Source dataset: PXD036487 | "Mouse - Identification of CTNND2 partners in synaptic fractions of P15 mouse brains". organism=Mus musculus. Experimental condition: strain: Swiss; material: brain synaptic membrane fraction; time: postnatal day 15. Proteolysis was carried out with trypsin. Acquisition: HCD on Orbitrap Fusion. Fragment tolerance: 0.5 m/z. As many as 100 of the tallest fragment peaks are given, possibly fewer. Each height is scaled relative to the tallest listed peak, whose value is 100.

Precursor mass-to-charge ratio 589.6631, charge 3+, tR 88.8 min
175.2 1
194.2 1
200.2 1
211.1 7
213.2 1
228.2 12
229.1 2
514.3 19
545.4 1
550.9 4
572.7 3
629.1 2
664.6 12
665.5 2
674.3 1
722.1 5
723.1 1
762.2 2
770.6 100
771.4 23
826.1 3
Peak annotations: {"y9++": 572.7, "y11++": 664.6, "y12++": 722.1, "y13++": 770.6, "y13+++": 514.3, "b2+": 228.2, "b2-NH3+": 211.1}
Proposed peptide: VQPDAISRLLEELQR, 99%
Modified residues: none | Chemical formula: C76H131N23O25 | Intensity explained: 77% | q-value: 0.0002 | Source protein: Myotubularin-related protein 5 (Sbf1, Q6ZPE2) | Protein positions: 1645-1659 | Species: Mus musculus | Order not fixed by the main ion series: V1-Q2, A5-I6, S7-R15